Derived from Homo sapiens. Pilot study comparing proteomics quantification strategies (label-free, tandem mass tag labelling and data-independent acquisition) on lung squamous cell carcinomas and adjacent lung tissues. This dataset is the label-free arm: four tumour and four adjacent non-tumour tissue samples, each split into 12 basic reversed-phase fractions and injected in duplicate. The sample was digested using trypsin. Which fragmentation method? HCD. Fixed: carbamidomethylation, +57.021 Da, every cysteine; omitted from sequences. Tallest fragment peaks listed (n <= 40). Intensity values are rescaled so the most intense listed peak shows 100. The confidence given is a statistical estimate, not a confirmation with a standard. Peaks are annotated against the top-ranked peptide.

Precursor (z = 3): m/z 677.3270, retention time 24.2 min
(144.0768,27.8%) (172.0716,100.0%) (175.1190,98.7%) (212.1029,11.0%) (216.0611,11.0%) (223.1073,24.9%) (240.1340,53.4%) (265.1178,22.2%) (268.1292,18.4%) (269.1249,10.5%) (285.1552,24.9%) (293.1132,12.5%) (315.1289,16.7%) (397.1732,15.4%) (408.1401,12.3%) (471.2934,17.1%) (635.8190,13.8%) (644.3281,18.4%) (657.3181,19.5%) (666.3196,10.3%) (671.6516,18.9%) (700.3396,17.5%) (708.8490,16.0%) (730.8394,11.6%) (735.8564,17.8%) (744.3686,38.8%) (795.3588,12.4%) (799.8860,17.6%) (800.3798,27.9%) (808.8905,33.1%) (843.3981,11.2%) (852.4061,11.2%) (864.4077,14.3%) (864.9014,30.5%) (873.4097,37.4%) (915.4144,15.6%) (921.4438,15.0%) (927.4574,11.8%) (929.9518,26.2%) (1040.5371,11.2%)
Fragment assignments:
y1 +R	175.1190
y11^2+	644.3281
y12^2+ +E	708.8490
y13^2+ +A	744.3686
y14^2+ +E	808.8905
y15^2+ +E	873.4097
y16^2+ +L	929.9518
b1 +[Carbamyl]-Q	172.0716
b2 +L	285.1552
y11-17^2+	635.8190
y12-17^2+	700.3396
y13-17^2+	735.8564
y14-18^2+	799.8860
y14-17^2+	800.3798
y15-18^2+	864.4077
y15-17^2+	864.9014
y16-17^2+	921.4438
b2-17	268.1292
b3-17	397.1732
a1	144.0768
parent-17^3+	671.6516
Ranked matches:
#1 [Carbamyl]-QLEEAEEEAQRANASRR [strong]
Modified residues: carbamylation on the N-terminus
Monoisotopic mass: 2028.9573 Da
Share of listed intensity explained: 67%
Source protein: Myosin-9 (MYH9, P35579)
Observed mass: 2028.959 Da
Residues the ladder does not order: E7-R16